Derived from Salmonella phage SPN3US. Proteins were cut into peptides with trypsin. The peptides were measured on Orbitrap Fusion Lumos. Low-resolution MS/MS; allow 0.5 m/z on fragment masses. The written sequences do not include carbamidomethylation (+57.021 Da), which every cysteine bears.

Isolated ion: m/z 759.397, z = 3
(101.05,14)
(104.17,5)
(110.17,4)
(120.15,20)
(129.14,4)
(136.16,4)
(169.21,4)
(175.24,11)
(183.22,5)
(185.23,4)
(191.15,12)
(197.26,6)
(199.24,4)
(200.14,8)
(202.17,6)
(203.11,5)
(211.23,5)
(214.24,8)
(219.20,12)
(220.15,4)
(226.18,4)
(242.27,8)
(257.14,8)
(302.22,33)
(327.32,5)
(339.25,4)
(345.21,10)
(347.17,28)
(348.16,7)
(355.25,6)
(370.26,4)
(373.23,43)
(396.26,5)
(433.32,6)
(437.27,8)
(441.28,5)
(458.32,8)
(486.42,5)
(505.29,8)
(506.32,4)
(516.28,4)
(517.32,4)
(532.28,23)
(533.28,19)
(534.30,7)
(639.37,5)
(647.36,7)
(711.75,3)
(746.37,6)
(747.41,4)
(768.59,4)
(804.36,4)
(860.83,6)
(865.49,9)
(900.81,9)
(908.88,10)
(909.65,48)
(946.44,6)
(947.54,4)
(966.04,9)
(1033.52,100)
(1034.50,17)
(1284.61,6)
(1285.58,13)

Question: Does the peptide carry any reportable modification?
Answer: No.

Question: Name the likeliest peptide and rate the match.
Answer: FAQLPLANHPQITVVDGGNER
ID confidence: confident, 99%

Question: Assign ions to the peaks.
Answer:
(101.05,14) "?"
(104.17,5) "?"
(110.17,4) "H immonium"
(120.15,20) "F immonium"
(129.14,4) "?"
(136.16,4) "?"
(169.21,4) "?"
(175.24,11) "y1+"
(183.22,5) "?"
(185.23,4) "?"
(191.15,12) "a2+"
(197.26,6) "?"
(199.24,4) "?"
(200.14,8) "?"
(202.17,6) "?"
(203.11,5) "?"
(211.23,5) "?"
(214.24,8) "?"
(219.20,12) "b2+"
(220.15,4) "?"
(226.18,4) "?"
(242.27,8) "?"
(257.14,8) "?"
(302.22,33) "?"
(327.32,5) "?"
(339.25,4) "?"
(345.21,10) "?"
(347.17,28) "b3+"
(348.16,7) "?"
(355.25,6) "?"
(370.26,4) "?"
(373.23,43) "?"
(396.26,5) "?"
(433.32,6) "?"
(437.27,8) "?"
(441.28,5) "?"
(458.32,8) "y4-NH3+"
(486.42,5) "?"
(505.29,8) "?"
(506.32,4) "?"
(516.28,4) "?"
(517.32,4) "?"
(532.28,23) "y5+"
(533.28,19) "?"
(534.30,7) "?"
(639.37,5) "?"
(647.36,7) "y6+"
(711.75,3) "y13++"
(746.37,6) "y7+"
(747.41,4) "?"
(768.59,4) "y14++"
(804.36,4) "?"
(860.83,6) "y16++"
(865.49,9) "?"
(900.81,9) "?"
(908.88,10) "y17++"
(909.65,48) "?"
(946.44,6) "y9+"
(947.54,4) "y9+ 13C"
(966.04,9) "?"
(1033.52,100) "?"
(1034.50,17) "?"
(1284.61,6) "y12+"
(1285.58,13) "?"

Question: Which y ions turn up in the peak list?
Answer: y1, y5, y6, y7, y9, y12, y13, y14, y16 and y17.